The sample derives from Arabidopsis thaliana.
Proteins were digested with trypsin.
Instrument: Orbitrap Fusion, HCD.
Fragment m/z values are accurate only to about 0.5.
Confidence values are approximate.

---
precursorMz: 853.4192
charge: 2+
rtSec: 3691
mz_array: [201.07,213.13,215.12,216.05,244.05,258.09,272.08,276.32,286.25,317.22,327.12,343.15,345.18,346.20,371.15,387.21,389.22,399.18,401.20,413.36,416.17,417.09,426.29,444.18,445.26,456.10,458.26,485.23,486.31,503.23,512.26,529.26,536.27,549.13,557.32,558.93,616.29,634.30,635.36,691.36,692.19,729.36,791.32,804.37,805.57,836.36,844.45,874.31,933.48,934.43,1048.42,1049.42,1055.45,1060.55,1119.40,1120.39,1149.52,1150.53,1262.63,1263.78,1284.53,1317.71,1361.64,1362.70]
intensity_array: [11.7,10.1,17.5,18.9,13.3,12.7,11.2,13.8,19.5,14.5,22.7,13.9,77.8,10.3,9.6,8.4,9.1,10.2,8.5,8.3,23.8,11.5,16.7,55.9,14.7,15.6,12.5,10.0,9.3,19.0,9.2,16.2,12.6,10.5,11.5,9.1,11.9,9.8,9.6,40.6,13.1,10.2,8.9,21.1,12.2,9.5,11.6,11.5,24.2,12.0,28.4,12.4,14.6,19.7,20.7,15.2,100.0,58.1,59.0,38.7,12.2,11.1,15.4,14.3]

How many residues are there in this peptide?
It has 16 residues.

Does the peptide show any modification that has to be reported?
None.

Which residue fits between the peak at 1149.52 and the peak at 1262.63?
The residue matching the gap of 113.11 is leucine or isoleucine (L/I), residue mass 113.08.

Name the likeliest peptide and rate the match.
{"TGGEVITDELGMNLEK": "firm"}

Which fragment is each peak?
216.05 b3; 258.09 y2-H2O; 317.22 a4; 327.12 b4-H2O; 345.18 b4; 389.22 y3; 416.17 a5; 444.18 b5; 445.26 b5 M+1; 485.23 y4-H2O; 503.23 y4; 529.26 a6; 557.32 b6; 616.29 y5-H2O; 634.30 y5; 691.36 y6; 692.19 y6 M+1; 804.37 y7; 844.45 p-H2O++; 933.48 y8; 934.43 y8 M+1; 1048.42 y9; 1049.42 y9 M+1; 1149.52 y10; 1150.53 y10 M+1; 1262.63 y11; 1263.78 y11 M+1; 1317.71 b13; 1361.64 y12; 1362.70 y12 M+1

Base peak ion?
m/z 1149.52 is identified as y10, representing the last 10 residues (TDELGMNLEK), charge 1+.

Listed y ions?
y3, y4, y5, y6, y7, y8, y9, y10, y11 and y12.

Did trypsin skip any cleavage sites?
There are none.